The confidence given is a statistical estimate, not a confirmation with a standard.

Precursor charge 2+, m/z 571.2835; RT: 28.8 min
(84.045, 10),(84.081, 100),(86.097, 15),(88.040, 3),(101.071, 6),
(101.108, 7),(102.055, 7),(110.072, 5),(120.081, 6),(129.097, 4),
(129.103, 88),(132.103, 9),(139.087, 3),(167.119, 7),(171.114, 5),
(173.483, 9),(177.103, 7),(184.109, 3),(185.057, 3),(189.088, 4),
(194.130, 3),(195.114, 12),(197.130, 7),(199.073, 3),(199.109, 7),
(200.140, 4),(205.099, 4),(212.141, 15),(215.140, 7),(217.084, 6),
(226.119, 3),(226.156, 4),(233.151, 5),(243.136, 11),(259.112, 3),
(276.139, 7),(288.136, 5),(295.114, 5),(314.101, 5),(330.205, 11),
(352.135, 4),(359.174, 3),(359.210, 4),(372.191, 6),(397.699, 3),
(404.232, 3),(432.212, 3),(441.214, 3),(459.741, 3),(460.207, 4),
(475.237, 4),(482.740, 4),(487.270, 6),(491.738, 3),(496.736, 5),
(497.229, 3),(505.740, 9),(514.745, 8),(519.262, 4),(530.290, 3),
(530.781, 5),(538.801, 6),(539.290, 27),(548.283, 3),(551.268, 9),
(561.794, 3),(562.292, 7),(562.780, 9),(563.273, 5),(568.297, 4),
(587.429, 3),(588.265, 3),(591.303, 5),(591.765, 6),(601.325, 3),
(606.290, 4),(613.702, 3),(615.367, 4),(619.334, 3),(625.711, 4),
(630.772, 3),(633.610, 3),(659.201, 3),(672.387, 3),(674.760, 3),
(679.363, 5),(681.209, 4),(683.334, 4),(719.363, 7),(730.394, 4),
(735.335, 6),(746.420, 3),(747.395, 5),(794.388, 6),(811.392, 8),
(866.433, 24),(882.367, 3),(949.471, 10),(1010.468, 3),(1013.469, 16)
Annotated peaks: y1 +L (132.103); y5 (591.303); y7 +GA (719.363); y8 +F (866.433); y9 +M(+15.99) (1013.469); b2 +KM(+15.99) (276.139); b5 +FGA (551.268); b6 +K (679.363); b7 +D (794.388); b7++ (397.699); b8++ +S (441.214); b9 +E (1010.468); b9++ (505.740); y2-H2O (243.136); y9-CH4SO (949.471); b2-CH4SO (212.141); b2-NH3 (259.112); b3-CH4SO (359.210); b5-CH4SO (487.270); b6-CH4SO (615.367); b7-CH4SO (730.394); b8-H2O++ (432.212); b9-H2O++ (496.736); b9-NH3++ (497.229); a1 (101.108); p-CH4SO++ (539.290); internal M(+15.99)FG (352.135); internal GAKD (372.191); internal FGAK (404.232); internal KDSE (460.207); imm(E-H2O) (84.045); imm(K-NH3) (84.081); imm(L/I) (86.097); imm(D) (88.040); imm(E) (102.055); imm(F) (120.081)
Suggested sequence: KM(+15.99)FGAKDSEL 99%
Modifications: oxidation on M2 | Mass error: +3.4 ppm | Bonds covered: 8 of 9 | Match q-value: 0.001 | From protein: Sister chromatid cohesion protein PDS5 homolog B (PDS5B, Q9NTI5) | Protein positions: 298-307 | Observed mass: 1140.552 Da | Order not fixed by the main ion series: G4-A5

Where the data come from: The sample originates from Homo sapiens. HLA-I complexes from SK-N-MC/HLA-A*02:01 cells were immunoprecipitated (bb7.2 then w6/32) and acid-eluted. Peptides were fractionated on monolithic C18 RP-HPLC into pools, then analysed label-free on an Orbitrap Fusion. Sample details: run type: fraction series; strain: SK-N-MC expressing HLA-A*02:01; material: cells; health: Ewing sarcoma; treatment: interferon gamma; dose: 100 IU/mL; time: 24 h; extract: HLA class I peptides (bb7.2 immunoprecipitation); fraction: 6. Peptides analyzed as is, no protease digest. Fragmentation: HCD; instrument: Orbitrap Fusion.